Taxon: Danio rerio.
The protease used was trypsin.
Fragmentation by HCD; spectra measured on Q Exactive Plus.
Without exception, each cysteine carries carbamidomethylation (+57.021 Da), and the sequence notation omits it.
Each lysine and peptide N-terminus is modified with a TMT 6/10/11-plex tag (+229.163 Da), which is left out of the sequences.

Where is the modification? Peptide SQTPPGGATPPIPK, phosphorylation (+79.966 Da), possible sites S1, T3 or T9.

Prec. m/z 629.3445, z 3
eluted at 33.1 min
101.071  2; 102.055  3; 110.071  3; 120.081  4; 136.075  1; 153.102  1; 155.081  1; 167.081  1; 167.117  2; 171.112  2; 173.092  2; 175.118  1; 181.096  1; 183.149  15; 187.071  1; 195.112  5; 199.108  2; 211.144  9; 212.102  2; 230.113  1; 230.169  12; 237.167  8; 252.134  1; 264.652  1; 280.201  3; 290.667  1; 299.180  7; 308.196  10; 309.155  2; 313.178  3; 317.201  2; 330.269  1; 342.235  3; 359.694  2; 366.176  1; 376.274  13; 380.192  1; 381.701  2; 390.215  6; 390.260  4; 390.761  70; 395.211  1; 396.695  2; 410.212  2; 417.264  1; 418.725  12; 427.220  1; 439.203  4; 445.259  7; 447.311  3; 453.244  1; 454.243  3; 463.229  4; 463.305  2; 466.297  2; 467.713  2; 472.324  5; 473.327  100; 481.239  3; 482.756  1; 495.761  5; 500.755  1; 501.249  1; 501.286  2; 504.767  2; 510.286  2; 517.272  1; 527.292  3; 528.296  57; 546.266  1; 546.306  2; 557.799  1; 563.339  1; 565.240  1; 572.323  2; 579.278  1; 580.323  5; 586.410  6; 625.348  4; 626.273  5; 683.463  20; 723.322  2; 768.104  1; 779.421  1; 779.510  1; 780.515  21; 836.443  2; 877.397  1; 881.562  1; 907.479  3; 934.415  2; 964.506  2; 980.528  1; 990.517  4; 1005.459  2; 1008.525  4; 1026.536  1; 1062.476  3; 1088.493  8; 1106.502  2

The modification sits at T3, so the peptide is SQT(ph)PPGGATPPIPK. There is a fit between b1 at 317.201 and b2 at 445.259 and T3, and none between b1 at 317.201 and b2 at 445.259 and S1. The assignment to T3 agrees with b3 at 626.273, b4 at 723.322 and b8 at 1005.459, while the assignment to T9 does not.

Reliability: near certain
Annotation:
mz,ion
101.07,imm. Q
155.08,int PG
167.12,int PP-CO
171.11,int TP-CO
173.09,int AT
181.10,int TP-H2O
183.15,int PI-CO
195.11,int PP
199.11,int TP
211.14,int PI
212.10,int PGG
230.11,int GAT
230.17,cleaved tag
237.17,y2²⁺
252.13,int PPG
308.20,int PPI
309.16,int PPGG
317.20,b1
342.24,y4²⁺
376.27,y1
380.19,int PPGGA
390.76,y5²⁺
417.26,a2
445.26,b2
473.33,y2
481.24,int PPGGAT
528.30,b3-H3PO4
586.41,y3
625.35,b4-H3PO4
626.27,b3
683.46,y4
723.32,b4
779.42,b6-H3PO4
780.52,y5
836.44,b7-H3PO4
877.40,b6
881.56,y6
907.48,b8-H3PO4
934.42,b7
1005.46,b8
1008.53,b9-H3PO4
1088.49,b9-H2O
1106.50,b9